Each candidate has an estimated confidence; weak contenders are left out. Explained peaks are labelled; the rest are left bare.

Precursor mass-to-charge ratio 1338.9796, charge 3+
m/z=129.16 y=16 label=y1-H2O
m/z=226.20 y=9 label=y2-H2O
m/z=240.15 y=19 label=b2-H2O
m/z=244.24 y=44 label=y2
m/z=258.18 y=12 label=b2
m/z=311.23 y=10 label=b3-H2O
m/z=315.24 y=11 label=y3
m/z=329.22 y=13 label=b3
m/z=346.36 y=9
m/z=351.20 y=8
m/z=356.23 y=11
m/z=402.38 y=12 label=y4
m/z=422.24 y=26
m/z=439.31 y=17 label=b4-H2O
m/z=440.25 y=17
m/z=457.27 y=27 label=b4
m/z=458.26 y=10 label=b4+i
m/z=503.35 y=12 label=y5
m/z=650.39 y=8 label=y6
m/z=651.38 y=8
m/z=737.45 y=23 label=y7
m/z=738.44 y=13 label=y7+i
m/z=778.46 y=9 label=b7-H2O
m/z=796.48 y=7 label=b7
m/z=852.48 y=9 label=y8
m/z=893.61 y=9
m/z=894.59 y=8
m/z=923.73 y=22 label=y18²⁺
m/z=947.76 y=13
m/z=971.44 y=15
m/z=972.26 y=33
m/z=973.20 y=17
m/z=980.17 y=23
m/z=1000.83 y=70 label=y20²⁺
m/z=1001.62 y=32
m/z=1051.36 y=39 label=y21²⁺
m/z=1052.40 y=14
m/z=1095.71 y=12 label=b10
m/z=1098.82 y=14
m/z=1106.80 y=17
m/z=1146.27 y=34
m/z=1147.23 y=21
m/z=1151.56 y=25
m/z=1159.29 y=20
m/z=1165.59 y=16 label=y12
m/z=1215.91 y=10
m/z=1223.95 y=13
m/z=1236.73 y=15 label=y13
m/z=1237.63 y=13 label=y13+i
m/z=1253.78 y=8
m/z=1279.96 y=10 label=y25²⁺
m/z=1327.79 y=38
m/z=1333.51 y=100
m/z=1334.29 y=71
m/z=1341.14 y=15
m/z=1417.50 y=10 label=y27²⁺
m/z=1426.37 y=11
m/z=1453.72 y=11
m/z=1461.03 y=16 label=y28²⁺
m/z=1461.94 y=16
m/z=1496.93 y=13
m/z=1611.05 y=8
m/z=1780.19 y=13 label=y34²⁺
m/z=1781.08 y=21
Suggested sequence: EKAQPLEDLASFQELSQTPGHTEELANGAADSFTSAPK
Match confidence: 99%
Alternatives: none close
Precursor mass error: +1.0 ppm
Share of listed intensity explained: 42%
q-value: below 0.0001
Observed mass: 4013.917 Da
Residues the ladder does not order: E1-K2, P5-E7, D8-A10, F12-Q13, E14-Q17, P19-G20, H21-L25, N27-A30, P37-K38

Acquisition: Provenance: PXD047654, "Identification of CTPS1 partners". Sample: Homo sapiens. The study asks which proteins associate with the CTP synthetase CTPS1. GFP-tagged CTPS1 or GFP alone was stably expressed in CTPS1-knockout HEK293T cells and pulled down with anti-GFP beads for interactor identification by LC-MS/MS, with four independent samples per bait. The sample: strain: HEK293T; material: cells; extract: GFP-Trap immunoprecipitate, on-bead tryptic digest. Proteolysis: trypsin. Precursors were fragmented using HCD; instrument: Orbitrap Fusion. Fragment masses are of low resolution, good to about 0.5 m/z.